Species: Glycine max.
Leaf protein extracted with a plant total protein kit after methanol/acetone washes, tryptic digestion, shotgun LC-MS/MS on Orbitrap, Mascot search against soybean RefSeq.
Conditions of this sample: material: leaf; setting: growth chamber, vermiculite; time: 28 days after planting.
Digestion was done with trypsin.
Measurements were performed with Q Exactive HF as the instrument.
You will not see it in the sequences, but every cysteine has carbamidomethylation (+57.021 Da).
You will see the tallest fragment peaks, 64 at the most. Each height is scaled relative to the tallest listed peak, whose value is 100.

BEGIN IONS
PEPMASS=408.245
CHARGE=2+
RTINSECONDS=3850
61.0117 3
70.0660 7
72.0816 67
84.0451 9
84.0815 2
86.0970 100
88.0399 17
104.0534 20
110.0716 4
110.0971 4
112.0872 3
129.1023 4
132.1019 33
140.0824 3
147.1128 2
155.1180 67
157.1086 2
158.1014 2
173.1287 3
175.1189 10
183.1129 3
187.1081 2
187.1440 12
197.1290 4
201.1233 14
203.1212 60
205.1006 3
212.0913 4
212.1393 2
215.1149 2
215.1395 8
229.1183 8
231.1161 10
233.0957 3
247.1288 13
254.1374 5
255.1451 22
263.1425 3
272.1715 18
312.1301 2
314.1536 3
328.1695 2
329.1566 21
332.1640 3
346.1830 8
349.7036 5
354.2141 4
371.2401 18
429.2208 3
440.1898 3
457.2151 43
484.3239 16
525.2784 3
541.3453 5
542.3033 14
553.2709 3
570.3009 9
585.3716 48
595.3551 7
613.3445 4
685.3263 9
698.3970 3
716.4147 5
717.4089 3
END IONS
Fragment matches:
mz,ion
70.07,imm. P
72.08,imm. V
86.10,imm. L/I
104.05,imm. M
112.09,imm. R-NH3
157.11,y1-H2O
175.12,y1
187.14,TI-CO internal
197.13,VP internal
203.12,a2
205.10,MT-CO internal
215.14,TI internal
231.12,b2
233.10,MT internal
255.15,y2-NH3
272.17,y2
314.15,b3-H2O
332.16,b3
349.70,y6-H2O++
354.21,y3-NH3
371.24,y3
484.32,y4
585.37,y5
698.40,y6-H2O
716.41,y6
Shortlist:
1. VMTIVPR, 99%
PTMs: none
Intensity explained: 56%
Bond coverage: 6 of 6
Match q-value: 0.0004
Likely interfering peptide: RGDQLDL, charge 2, m/z 408.71; its peaks: y1 132.10, y2 247.13, b3 329.16, b4 457.22, b5 570.30, b6 685.33